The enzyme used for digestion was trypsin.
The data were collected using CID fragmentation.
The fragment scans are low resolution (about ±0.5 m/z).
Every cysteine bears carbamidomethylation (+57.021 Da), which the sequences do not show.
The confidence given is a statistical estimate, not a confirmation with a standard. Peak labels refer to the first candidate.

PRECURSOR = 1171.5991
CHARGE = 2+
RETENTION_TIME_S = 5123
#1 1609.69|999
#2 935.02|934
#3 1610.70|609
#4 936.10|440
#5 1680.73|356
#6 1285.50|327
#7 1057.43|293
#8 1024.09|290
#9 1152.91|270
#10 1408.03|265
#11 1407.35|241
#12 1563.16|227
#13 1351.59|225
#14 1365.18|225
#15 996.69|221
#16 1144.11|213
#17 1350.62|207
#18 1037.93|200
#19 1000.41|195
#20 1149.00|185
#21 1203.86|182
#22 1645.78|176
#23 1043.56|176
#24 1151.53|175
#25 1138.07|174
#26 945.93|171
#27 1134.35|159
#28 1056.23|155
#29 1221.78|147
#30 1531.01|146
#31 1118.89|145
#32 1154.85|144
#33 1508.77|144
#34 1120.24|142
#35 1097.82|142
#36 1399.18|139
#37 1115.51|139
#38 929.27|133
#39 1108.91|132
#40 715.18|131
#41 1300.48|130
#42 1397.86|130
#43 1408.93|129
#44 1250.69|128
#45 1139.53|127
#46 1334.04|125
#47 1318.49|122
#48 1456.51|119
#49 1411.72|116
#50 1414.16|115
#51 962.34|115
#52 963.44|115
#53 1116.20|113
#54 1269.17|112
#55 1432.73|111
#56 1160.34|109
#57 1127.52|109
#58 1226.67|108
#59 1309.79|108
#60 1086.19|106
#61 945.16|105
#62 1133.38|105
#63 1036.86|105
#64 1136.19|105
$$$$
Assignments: 929.27 y8, 1043.56 y9, 1285.50 y11, 1609.69 y14, 1680.73 y15, 1057.43 b11, 715.18 b8-H2O, 1610.70 y14 M+1
Match: VGDEGGFAPNILENNEALELLK (prob. 0.40)